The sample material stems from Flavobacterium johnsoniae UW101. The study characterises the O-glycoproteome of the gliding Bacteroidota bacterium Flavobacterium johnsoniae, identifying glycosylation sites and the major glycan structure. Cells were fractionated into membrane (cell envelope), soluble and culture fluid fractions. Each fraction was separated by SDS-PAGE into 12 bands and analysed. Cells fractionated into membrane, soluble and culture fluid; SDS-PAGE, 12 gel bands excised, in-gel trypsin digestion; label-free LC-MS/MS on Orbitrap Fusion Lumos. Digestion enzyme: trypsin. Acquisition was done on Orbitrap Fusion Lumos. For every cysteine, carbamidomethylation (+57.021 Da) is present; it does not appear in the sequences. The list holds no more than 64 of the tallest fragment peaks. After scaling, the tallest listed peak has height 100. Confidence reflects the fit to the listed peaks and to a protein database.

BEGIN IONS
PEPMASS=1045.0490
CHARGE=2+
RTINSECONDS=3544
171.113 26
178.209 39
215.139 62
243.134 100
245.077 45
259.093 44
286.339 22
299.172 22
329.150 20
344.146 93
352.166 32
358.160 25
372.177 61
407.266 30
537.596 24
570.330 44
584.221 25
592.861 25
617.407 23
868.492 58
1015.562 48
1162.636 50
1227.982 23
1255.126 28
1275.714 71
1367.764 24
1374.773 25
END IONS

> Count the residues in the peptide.
It has 17 residues.

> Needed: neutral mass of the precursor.
Subtract 1.00728 from the m/z and multiply the result by 2: 2088.083 Da.

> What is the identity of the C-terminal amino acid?
Lysine (K)

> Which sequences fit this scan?
1. IEEVDEVIFFGLQYFIK [0.99]

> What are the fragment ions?
407.266 [y3], 570.330 [y4], 868.492 [y7], 1015.562 [y8], 1162.636 [y9], 1275.714 [y10], 1374.773 [y11], 243.134 [b2], 372.177 [b3], 215.139 [a2], 171.113 [internal GL], 245.077 [internal DE], 259.093 [internal EE], 299.172 [internal GLQ], 344.146 [internal EVD], 352.166 [internal FFG], 358.160 [internal EEV]